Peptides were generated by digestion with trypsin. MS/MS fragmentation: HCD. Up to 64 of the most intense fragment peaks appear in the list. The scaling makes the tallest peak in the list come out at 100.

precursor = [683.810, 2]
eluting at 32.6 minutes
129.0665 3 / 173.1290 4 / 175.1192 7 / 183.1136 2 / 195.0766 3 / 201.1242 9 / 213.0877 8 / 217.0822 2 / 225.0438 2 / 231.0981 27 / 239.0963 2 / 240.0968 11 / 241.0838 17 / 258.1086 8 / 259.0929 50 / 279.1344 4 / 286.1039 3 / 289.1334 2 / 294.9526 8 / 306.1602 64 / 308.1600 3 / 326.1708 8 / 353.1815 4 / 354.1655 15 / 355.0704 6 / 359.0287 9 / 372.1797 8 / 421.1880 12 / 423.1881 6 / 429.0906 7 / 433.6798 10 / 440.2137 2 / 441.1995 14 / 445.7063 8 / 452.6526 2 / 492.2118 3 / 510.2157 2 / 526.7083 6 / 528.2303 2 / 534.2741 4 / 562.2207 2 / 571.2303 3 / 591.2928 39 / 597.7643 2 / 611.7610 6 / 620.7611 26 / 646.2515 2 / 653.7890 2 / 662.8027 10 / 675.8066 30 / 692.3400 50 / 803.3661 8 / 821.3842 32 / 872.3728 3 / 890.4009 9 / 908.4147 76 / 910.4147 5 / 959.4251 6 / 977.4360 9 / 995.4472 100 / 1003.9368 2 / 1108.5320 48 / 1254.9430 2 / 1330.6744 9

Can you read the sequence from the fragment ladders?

The precursor, m/z 683.810 with charge state 2+, has neutral mass 1365.605 Da.

y ladder, starting at 19.018 for water plus a proton, read from the C-terminus:
y1 175.1192: +156.1014 = R
y2 306.1602: +131.0410 = M
y3 421.1880: +115.0278 = D
y4 534.2741: +113.0861 = L/I
y5 591.2928: +57.0187 = G
y6 692.3400: +101.0472 = T
y7 821.3842: +129.0442 = E
y8 908.4147: +87.0305 = S
y9 995.4472: +87.0325 = S
y10 1108.5320: +113.0848 = L/I
The whole peptide (MH+) lies 258.08 above the last y ion, matching perhaps E + E

b series | from N-terminus | start H+ (1.007):
b2 259.0929: +258.0856 = perhaps E + E
b3 372.1797: +113.0868 = L/I

These singly charged ions give only part of the sequence: [gap 258.0856]LSSETGLDMR. Leu and Ile weigh the same, so both are written L.

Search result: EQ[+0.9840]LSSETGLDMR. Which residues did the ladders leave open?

EQ[+0.9840] weighs 258.085, for the gap of 258.0856.
Total: 1365.608 Da calculated, 1365.605 Da from the precursor.

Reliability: confident, 99%
Assigned peaks:
mz,ion
173.1290,internal LS-28
175.1192,y1
183.1136,internal LS-18
201.1242,internal LS
217.0822,internal SE
231.0981,a2
241.0838,b2-18
259.0929,b2
289.1334,y2-17
306.1602,y2
354.1655,b3-18
372.1797,b3
421.1880,y3
441.1995,b4-18
445.7063,y8-18^2
528.2303,b5-18
534.2741,y4
591.2928,y5
692.3400,y6
803.3661,y7-18
821.3842,y7
890.4009,y8-18
908.4147,y8
977.4360,y9-18
995.4472,y9
1108.5320,y10